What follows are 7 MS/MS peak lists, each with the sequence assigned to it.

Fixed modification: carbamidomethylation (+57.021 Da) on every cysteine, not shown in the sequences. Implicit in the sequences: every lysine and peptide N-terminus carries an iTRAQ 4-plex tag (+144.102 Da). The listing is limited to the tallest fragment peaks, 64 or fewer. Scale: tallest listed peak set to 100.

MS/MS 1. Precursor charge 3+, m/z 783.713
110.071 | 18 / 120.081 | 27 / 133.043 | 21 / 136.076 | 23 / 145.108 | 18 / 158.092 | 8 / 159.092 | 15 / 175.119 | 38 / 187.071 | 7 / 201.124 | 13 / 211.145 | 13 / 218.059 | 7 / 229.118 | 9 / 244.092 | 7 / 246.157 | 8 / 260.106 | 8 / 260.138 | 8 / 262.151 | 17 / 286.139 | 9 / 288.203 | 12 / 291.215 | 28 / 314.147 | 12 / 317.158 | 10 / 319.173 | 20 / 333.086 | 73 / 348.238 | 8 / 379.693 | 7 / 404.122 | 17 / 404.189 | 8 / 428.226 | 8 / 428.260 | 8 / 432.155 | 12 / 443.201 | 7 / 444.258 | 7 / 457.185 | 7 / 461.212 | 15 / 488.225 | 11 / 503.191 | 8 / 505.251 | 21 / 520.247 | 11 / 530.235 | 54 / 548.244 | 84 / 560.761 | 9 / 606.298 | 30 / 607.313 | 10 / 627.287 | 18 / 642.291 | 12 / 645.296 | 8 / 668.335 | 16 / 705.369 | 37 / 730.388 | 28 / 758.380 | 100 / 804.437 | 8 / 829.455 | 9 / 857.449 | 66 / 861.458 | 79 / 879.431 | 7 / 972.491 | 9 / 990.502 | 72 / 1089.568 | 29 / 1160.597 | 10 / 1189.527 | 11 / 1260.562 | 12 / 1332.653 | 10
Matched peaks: 175.12 -> y1 +R, 262.15 -> y2 +S, 319.17 -> y3 +G, 505.25 -> y4 +W, 606.30 -> y5 +T, 705.37 -> y6 +V, 804.44 -> y7 +V, 861.46 -> y8 +G, 990.50 -> y9 +E, 1089.57 -> y10 +V, 1160.60 -> y11 +A, 1332.65 -> y13 +GD, 317.16 -> b2 +GD, 404.19 -> b3 +S, 461.21 -> b4 +G, 548.24 -> b5 +S, 645.30 -> b6 +P, 758.38 -> b7 +L, 857.45 -> b8 +V, 1189.53 -> b11 +CGD, 1260.56 -> b12 +A, 158.09 -> y1-NH3, 488.23 -> y4-NH3, 972.49 -> y9-H2O, 443.20 -> b4-H2O, 530.24 -> b5-H2O, 627.29 -> b6-H2O, 520.25 -> a5, 730.39 -> a7, 829.46 -> a8, 187.07 -> int. DA, 201.12 -> int. VT, 211.15 -> int. PL, 218.06 -> int. CG, 229.12 -> int. VE, 244.09 -> int. GDA, 260.11 -> int. VC, 286.14 -> int. DAV, 333.09 -> int. CGD, 404.12 -> int. CGDA, 432.16 -> int. VCGD, 642.29 -> int. PLVCGD, 133.04 -> immonium C(cam), 159.09 -> immonium W, 145.11 -> tag ion
Match: GDSGSPLVCGDAVEGVVTWGSR
Certainty: 99%
Molecular formula: C96[13C]3H157N28[15N]O35S
Bonds covered: 19 of 21

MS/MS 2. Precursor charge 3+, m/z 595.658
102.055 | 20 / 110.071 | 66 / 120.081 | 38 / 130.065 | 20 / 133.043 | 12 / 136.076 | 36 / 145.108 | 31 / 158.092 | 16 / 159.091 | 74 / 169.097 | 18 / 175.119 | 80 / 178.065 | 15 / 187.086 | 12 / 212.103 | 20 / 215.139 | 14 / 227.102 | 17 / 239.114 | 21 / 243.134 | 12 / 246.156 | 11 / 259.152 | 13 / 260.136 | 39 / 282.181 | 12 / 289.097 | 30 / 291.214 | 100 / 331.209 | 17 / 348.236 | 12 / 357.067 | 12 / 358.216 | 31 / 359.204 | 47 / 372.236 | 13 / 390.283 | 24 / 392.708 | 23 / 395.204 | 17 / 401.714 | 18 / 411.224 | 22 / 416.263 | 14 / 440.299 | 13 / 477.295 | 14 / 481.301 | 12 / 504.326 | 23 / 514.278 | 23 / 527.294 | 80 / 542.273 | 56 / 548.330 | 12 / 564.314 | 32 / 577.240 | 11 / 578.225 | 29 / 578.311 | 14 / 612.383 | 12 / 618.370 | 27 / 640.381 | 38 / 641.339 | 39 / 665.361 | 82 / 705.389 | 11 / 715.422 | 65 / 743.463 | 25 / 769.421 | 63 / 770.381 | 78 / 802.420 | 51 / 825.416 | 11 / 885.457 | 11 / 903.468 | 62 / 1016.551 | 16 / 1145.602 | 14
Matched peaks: 175.12 -> y1 +R, 564.31 -> y4 +FLE, 665.36 -> y5 +T, 802.42 -> y6 +H, 401.71 -> y6 2+, 903.47 -> y7 +T, 1016.55 -> y8 +I, 1145.60 -> y9 +E, 260.14 -> b1 +D, 359.20 -> b2 +V, 527.29 -> b4 +PA, 640.38 -> b5 +L, 769.42 -> b6 +E, 158.09 -> y1-NH3, 392.71 -> y6-H2O 2+, 885.46 -> y7-H2O, 331.21 -> a2, 612.38 -> a5, 169.10 -> int. PA, 215.14 -> int. IT, 239.11 -> int. TH, 243.13 -> int. LE, 282.18 -> int. PAL, 411.22 -> int. PALE, 102.06 -> immonium E, 110.07 -> immonium H, 120.08 -> immonium F, 145.11 -> tag ion
Match: DVPALEITHTFLER
Certainty: 99%
Molecular formula: C78[13C]3H129N20[15N]O24
Bonds covered: 10 of 13

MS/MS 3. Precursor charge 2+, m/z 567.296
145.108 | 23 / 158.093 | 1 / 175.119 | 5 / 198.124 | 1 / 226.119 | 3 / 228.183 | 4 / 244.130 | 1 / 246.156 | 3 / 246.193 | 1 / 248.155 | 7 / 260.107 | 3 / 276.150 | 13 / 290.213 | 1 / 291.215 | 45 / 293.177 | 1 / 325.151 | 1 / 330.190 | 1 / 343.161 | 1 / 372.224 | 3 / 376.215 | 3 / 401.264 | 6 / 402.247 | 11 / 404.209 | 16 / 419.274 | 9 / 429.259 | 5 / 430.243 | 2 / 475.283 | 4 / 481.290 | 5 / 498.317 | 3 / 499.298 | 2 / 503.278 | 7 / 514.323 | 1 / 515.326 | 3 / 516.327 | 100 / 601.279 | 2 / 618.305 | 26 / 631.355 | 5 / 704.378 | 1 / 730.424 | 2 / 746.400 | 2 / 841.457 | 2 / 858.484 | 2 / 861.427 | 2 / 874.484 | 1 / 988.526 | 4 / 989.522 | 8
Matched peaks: 175.12 -> y1 +R, 246.16 -> y2 +A, 746.40 -> y6, 861.43 -> y7 +D, 158.09 -> y1-NH3, 145.11 -> tag ion
Match: QDQVCIAR
Certainty: 90%
Molecular formula: C43[13C]3H80N15[15N]O15S
Bonds covered: 4 of 7

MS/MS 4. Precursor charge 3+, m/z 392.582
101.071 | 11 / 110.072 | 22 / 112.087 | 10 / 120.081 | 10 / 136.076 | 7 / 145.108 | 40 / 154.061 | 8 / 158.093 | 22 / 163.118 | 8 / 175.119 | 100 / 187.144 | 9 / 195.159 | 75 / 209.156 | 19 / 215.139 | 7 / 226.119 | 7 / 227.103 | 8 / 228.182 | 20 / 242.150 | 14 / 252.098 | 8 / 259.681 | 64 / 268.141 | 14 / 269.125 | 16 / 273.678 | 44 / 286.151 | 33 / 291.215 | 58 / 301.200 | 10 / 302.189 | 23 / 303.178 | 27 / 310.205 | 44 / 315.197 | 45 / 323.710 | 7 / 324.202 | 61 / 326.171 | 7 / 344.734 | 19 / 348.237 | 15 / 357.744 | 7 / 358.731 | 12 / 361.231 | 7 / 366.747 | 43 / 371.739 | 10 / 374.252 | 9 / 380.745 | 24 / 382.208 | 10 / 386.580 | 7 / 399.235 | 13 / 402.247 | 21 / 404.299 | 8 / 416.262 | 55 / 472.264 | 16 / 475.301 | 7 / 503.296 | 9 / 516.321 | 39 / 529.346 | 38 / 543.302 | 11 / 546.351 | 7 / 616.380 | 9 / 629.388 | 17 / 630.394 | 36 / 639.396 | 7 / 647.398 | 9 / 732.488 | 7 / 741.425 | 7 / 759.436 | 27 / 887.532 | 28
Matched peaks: 175.12 -> y1 +R, 303.18 -> y2 +Q, 416.26 -> y3 +L, 529.35 -> y4 +L, 630.39 -> y5 +T, 759.44 -> y6 +E, 209.16 -> b1 2+ +K, 546.35 -> b2 +E, 273.68 -> b2 2+, 647.40 -> b3 +T, 324.20 -> b3 2+, 380.75 -> b4 2+ +L, 158.09 -> y1-NH3, 286.15 -> y2-NH3, 399.24 -> y3-NH3, 741.43 -> y6-H2O, 629.39 -> b3-H2O, 315.20 -> b3-H2O 2+, 371.74 -> b4-H2O 2+, 386.58 -> precursor-H2O 3+, 187.14 -> int. TL-CO, 215.14 -> int. TL, 242.15 -> int. LQ, 101.07 -> immonium Q, 112.09 -> immonium R-NH3, 145.11 -> tag ion
Match: KETLLQR
Certainty: 99%
Molecular formula: C46[13C]6H94N14[15N]2O14
Bonds covered: 6 of 6

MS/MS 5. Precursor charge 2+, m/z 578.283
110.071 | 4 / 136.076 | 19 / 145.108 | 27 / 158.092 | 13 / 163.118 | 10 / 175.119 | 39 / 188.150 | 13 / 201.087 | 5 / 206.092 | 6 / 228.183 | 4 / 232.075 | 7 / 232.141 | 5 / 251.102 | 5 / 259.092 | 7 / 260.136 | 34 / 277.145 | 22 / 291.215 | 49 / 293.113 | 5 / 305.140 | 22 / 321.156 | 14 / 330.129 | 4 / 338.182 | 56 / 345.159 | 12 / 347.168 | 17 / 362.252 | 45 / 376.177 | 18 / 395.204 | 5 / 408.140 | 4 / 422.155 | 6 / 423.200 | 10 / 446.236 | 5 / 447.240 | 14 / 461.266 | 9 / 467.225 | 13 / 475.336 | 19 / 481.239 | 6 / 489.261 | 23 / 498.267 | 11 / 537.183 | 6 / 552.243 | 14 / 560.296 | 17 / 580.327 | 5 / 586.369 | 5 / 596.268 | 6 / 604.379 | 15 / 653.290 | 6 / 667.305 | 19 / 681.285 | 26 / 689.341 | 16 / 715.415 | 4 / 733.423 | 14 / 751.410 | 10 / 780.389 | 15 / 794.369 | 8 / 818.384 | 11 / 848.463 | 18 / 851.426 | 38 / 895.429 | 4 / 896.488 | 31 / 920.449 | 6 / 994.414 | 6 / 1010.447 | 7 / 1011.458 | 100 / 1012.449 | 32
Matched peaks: 175.12 -> y1 +R, 338.18 -> y2 +Y, 467.23 -> y3 +E, 596.27 -> y4 +E, 667.31 -> y5 +A, 780.39 -> y6 +L, 851.43 -> y7 +A, 305.14 -> b1 +C, 376.18 -> b2 +A, 489.26 -> b3 +L, 560.30 -> b4 +A, 689.34 -> b5 +E, 818.38 -> b6 +E, 158.09 -> y1-NH3, 321.16 -> y2-NH3, 277.15 -> a1, 461.27 -> a3, 330.13 -> int. AEE, 422.16 -> int. EEY, 136.08 -> immonium Y, 145.11 -> tag ion
Match: CALAEEYR
Certainty: 99%
Molecular formula: C46[13C]3H78N13[15N]O16S
Bonds covered: 7 of 7

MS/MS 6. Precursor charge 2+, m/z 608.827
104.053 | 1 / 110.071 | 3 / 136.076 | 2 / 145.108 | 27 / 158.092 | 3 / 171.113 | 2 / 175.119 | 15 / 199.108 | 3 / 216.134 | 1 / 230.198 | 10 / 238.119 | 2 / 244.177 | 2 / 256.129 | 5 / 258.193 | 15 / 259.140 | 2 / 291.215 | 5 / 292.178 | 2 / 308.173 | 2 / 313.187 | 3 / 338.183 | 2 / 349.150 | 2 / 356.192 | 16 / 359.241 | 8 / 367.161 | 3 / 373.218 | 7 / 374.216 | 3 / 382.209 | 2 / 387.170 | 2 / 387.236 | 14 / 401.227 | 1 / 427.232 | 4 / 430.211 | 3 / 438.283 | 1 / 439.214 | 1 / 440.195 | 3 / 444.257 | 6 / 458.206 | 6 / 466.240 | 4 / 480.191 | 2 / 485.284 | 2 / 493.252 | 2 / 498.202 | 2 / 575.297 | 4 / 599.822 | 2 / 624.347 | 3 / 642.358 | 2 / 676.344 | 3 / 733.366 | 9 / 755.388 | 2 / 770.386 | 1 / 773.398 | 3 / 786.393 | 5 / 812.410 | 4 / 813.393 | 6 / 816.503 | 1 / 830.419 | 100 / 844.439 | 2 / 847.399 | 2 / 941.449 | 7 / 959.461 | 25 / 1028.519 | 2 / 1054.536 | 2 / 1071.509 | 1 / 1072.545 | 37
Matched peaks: 175.12 -> y1 +R, 373.22 -> y3 +PT, 444.26 -> y4 +A, 575.30 -> y5 +M, 676.34 -> y6 +T, 733.37 -> y7 +G, 830.42 -> y8 +P, 959.46 -> y9 +E, 258.19 -> b1 +L, 387.24 -> b2 +E, 642.36 -> b5 +PGT, 773.40 -> b6 +M, 844.44 -> b7 +A, 158.09 -> y1-NH3, 259.14 -> y2-NH3, 356.19 -> y3-NH3, 427.23 -> y4-NH3, 812.41 -> y8-H2O, 813.39 -> y8-NH3, 941.45 -> y9-H2O, 624.35 -> b5-H2O, 755.39 -> b6-H2O, 230.20 -> a1, 359.24 -> a2, 599.82 -> precursor-H2O 2+, 171.11 -> int. PT-CO, 199.11 -> int. PT, 238.12 -> int. PGT-H2O, 256.13 -> int. PGT, 387.17 -> int. PGTM, 458.21 -> int. PGTMA, 104.05 -> immonium M, 145.11 -> tag ion
Match: LEPGTMAPTR
Certainty: 99%
Molecular formula: C49[13C]3H89N14[15N]O16S
Bonds covered: 8 of 9

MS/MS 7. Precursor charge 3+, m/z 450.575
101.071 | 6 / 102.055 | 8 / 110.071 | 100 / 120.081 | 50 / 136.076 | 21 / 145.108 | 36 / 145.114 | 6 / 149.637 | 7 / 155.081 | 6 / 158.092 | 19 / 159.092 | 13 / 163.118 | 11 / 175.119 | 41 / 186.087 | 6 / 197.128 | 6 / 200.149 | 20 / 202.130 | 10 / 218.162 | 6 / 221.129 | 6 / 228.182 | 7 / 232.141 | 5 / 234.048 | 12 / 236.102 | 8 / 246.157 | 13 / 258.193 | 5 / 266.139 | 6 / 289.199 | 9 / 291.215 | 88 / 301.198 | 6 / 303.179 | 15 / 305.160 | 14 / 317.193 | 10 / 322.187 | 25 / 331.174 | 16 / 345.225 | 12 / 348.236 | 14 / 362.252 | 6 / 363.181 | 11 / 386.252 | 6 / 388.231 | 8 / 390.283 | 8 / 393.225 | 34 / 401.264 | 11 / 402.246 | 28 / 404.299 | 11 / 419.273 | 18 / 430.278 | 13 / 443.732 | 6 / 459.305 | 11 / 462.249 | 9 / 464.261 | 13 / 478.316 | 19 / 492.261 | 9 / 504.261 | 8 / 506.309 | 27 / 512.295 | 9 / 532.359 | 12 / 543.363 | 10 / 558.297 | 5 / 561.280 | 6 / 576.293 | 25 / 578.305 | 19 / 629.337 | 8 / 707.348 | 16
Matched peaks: 175.12 -> y1 +R, 322.19 -> y2 +F, 464.26 -> y4 +AA, 578.31 -> y5 +N, 707.35 -> y6 +E, 246.16 -> b1 +T, 393.23 -> b2 +F, 506.31 -> b3 +L, 443.73 -> b6 2+ +HEN, 158.09 -> y1-NH3, 305.16 -> y2-NH3, 561.28 -> y5-NH3, 218.16 -> a1, 478.32 -> a3, 186.09 -> int. NA, 102.06 -> immonium E, 110.07 -> immonium H, 120.08 -> immonium F, 145.11 -> tag ion
Match: TFLHENAAFR
Certainty: 99%
Molecular formula: C59[13C]3H92N17[15N]O16
Bonds covered: 8 of 9

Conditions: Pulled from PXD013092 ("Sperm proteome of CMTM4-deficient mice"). In terms of species, the sample is from Mus musculus. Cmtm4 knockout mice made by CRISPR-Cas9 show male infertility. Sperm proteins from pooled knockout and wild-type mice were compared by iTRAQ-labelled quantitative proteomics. Experimental condition: material: sperm; itraq mix: Cmtm4 knockout and wild type. Protein cleavage by trypsin. What were the spectra measured on? Q Exactive.